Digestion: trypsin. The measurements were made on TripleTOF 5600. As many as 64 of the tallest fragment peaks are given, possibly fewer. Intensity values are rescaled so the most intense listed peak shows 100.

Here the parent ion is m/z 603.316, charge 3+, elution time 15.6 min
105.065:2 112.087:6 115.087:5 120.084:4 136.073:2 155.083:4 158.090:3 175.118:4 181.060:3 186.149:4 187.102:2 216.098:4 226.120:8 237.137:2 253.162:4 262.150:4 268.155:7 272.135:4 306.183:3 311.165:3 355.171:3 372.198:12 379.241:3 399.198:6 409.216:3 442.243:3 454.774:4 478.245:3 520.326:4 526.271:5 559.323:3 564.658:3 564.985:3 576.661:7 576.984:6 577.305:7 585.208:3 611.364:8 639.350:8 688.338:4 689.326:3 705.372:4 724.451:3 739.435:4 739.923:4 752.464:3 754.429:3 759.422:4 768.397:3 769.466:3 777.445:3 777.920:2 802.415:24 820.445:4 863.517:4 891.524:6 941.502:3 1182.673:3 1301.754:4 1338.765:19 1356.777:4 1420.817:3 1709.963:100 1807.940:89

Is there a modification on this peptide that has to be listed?
Yes. The peptide carries the following: phosphorylation on S12.

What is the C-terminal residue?
It is arginine (R).

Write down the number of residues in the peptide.
Peptide length = 15 residues.

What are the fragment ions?
- y7-H3PO4, 802.415
- y12-H3PO4, 1338.765
- b3, 372.198
- b6, 639.350
- b4-H2O++, 226.120
- a6, 611.364
- y5-H3PO4, 577.305
- b8-NH3, 891.524
- imm(R-NH3), 112.087
- b5, 526.271
- y2, 262.150
- b2, 216.098
- b12-H3PO4, 1301.754
- y1, 175.118
- b8++, 454.774
- y6-H3PO4, 705.372
- y3, 409.216
- b3-NH3, 355.171
- y1-NH3, 158.090
- y4-H3PO4, 478.245

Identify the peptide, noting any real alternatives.
SQRPGILRPQVS[+79.9663]FSR
ID confidence: 0.99

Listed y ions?
y1, y2 and y3.